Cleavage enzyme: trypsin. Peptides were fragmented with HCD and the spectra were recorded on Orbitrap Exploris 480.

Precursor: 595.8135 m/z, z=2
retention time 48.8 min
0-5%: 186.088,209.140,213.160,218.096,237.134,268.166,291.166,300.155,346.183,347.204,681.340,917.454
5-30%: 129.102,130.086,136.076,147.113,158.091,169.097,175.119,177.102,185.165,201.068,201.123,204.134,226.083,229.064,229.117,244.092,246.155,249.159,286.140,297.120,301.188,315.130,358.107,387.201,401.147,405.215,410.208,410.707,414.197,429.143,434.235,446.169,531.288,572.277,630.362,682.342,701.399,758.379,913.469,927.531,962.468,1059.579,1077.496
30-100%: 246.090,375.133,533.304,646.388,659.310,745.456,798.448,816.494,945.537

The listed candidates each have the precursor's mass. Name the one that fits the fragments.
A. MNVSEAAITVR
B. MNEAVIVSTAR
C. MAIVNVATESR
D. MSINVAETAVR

MNEAVIVSTAR, option B. Matched b and y fragment ions: 5 for A, 13 for B, 2 for C and 3 for D.

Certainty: very strong
Peak annotations: 646.388: y6, 745.456: y7, 816.494: y8, 246.090: b2, 945.537: y9, 533.304: y5, 375.133: b3, 175.119: y1, 315.130: internal NEA, 434.235: y4, 244.092: internal NE, 429.143: b4-NH3, 1059.579: y10, 358.107: b3-NH3, 446.169: b4, 229.064: b2-NH3, 246.155: y2, 226.083: internal NE-H2O, 927.531: y9-H2O, 414.197: internal NEAV, 158.091: y1-NH3, 185.165: internal VI-CO, 297.120: internal NEA-H2O, 218.096: a2, 300.155: internal EAV, 213.160: internal VI, 347.204: y3
Apparently also in the isolation window: LDGFVSPEGNR/2 at m/z 595.79, with 229.117: b2, 286.140: b3, 346.183: y3, 572.277: y5, 659.310: y6, 758.379: y7, 962.468: y9, 1077.496: y10